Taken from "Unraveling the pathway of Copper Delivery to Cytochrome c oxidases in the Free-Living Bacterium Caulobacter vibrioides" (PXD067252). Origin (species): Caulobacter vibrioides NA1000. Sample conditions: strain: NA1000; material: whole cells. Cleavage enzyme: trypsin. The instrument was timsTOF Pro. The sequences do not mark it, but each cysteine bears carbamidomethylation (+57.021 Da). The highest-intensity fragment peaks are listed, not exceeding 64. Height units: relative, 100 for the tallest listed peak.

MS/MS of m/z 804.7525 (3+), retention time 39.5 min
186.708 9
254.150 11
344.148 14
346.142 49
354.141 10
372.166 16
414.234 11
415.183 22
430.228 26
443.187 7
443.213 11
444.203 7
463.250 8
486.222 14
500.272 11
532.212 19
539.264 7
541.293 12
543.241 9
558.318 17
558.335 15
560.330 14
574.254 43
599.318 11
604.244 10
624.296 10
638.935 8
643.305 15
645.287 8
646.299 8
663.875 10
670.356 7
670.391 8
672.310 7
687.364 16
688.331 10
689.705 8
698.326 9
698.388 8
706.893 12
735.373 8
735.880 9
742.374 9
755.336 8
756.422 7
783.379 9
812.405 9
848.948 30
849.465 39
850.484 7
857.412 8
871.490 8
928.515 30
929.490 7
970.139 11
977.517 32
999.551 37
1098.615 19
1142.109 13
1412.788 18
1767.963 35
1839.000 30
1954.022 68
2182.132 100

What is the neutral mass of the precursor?
Result 2411.236 Da; calc: (m/z − 1.00728) × 3.

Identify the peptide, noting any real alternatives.
MVDLDAAGGAVSGGLVAGALEKPEGK
Estimated confidence: 99%
Other contenders: none

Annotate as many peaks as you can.
y4+ (430.23) | y5+ (558.32) | y6+ (687.36) | y8+ (871.49) | y9+ (928.52) | y10+ (999.55) | y10++ (500.27) | y11+ (1098.62) | y15+ (1412.79) | y15++ (706.89) | y16++ (756.42) | y19++ (848.95) | y20+ (1767.96) | y21+ (1839.00) | y22+ (1954.02) | y22++ (977.52) | y23+++ (689.71) | y24+ (2182.13) | b3+ (346.14) | b5+ (574.25) | b6+ (645.29) | y5-NH3+ (541.29) | y15-NH3++ (698.39) | b7-H2O+ (698.33) | b8-H2O+ (755.34) | int(DLD) (344.15) | int(DLDA) (415.18) | int(VDLD) (443.21)